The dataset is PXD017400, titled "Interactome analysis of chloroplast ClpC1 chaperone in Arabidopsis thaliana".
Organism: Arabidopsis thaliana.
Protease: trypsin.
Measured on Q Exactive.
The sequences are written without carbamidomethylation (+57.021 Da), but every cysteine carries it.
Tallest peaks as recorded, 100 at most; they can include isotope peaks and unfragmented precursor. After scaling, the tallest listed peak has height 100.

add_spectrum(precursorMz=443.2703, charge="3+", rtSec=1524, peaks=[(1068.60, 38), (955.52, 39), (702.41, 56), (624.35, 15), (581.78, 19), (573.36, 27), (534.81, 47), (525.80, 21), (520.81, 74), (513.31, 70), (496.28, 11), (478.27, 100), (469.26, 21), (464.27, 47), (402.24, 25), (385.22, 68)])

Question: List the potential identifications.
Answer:
1. RLDKLEEAIIK - 99%

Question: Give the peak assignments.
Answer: 385.22: b3 | 469.26: b8-H2O++ | 478.27: b8++ | 496.28: b4-NH3 | 513.31: b4 | 520.81: y9-H2O++ | 525.80: b9-H2O++ | 534.81: b9++ | 573.36: y5 | 702.41: y6 | 955.52: b8 | 1068.60: b9

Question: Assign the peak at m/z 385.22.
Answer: Peak at m/z 385.22, assigned b3: the first 3 residues (RLD), charge 1+.

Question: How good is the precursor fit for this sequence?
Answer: The calculated value is m/z 443.2696, and the resulting error is +1.5 ppm.

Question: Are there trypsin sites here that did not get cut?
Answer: Total missed: 2 (after R1 and K4).

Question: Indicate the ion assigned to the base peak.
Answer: m/z 478.27 = b8++; the first 8 residues (RLDKLEEA), charge 2+.